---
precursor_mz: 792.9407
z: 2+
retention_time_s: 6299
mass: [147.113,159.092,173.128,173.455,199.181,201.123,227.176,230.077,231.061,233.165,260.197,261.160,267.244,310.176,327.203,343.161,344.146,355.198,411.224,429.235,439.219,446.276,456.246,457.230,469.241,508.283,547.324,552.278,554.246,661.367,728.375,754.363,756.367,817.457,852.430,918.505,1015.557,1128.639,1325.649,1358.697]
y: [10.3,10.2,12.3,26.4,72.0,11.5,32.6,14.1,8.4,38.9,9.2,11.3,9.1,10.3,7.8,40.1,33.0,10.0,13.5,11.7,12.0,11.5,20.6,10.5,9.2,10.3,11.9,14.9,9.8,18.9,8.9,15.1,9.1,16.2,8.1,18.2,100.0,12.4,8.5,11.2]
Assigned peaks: 147.113 = y1+, 260.197 = y2+, 446.276 = y3+, 547.324 = y4+, 661.367 = y5+, 817.457 = y7+, 918.505 = y8+, 1015.557 = y9+, 508.283 = y9++, 1128.639 = y10+, 1358.697 = y12+, 227.176 = b2+, 457.230 = b4+, 439.219 = b4-H2O+, 199.181 = a2+, 429.235 = a4+, 231.061 = N[Deamidated]D internal, 344.146 = LN[Deamidated]D internal, 355.198 = PTGV internal, 469.241 = PTGVN internal, 159.092 = imm W
Proposed peptides:
  ILN[Deamidated]DLPTGVNTWLK [0.60]
  ILNDLPTGVNTWLK via the M+1 peak [0.35]
  LLN[Deamidated]DLPTGVNTWLK [0.05]

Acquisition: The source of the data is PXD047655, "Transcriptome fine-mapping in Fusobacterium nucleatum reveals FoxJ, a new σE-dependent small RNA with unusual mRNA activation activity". Sample species: Fusobacterium nucleatum subsp. nucleatum ATCC 23726. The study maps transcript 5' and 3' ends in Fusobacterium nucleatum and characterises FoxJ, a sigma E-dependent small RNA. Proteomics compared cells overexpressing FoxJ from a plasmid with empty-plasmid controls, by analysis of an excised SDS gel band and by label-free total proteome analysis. Conditions of this sample: strain: ATCC 23726; material: cells; genome: NZ_CP028109.1. The digesting enzyme was trypsin. Measured on Orbitrap Fusion (HCD).